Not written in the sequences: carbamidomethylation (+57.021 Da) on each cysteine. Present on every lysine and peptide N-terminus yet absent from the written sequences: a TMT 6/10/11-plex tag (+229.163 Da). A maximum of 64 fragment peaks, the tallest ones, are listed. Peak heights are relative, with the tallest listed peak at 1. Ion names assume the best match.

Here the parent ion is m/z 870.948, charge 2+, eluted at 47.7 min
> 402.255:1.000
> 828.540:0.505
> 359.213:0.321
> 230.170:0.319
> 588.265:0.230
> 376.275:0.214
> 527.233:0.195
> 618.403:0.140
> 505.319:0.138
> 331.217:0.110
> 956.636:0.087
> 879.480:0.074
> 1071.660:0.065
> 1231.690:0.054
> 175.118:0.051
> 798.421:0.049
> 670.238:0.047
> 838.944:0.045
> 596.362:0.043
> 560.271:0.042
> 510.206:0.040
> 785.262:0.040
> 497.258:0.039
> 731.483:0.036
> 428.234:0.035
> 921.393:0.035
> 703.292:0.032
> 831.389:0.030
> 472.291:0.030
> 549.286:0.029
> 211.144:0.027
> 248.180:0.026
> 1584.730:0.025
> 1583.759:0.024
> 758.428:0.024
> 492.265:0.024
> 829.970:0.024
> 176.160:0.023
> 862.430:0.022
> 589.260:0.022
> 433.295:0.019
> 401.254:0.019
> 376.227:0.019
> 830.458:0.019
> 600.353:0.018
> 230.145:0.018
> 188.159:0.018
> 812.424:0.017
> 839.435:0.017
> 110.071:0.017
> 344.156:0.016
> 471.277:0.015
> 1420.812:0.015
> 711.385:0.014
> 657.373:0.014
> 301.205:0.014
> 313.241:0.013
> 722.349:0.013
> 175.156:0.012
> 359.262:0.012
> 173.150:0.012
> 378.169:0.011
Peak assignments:
376.28 → y1
433.30 → y2
596.36 → y3
711.39 → y4
879.48 → y6
359.21 → b1
472.29 → b2
600.35 → b3
862.43 → b5
798.42 → b5-CH4SO
331.22 → a1
838.94 → parent-CH4SO++
230.17 → intact tag
Assignment: ELQM[+15.9949]DPADYGK (firm, 99%)
Elemental formula: C70[13C]8H123N15[15N]2O25S
Explained intensity: 27%
Neutral mass: 1739.881 Da

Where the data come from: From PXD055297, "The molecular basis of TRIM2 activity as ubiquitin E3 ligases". Species in the dataset: Homo sapiens and Mus musculus. Sample conditions: method: TMT isobaric labelling, high pH reversed-phase fractionation, nanoLC-MS/MS DDA; fraction: fraction 7. Protease for the digest: trypsin. Fragmentation: HCD.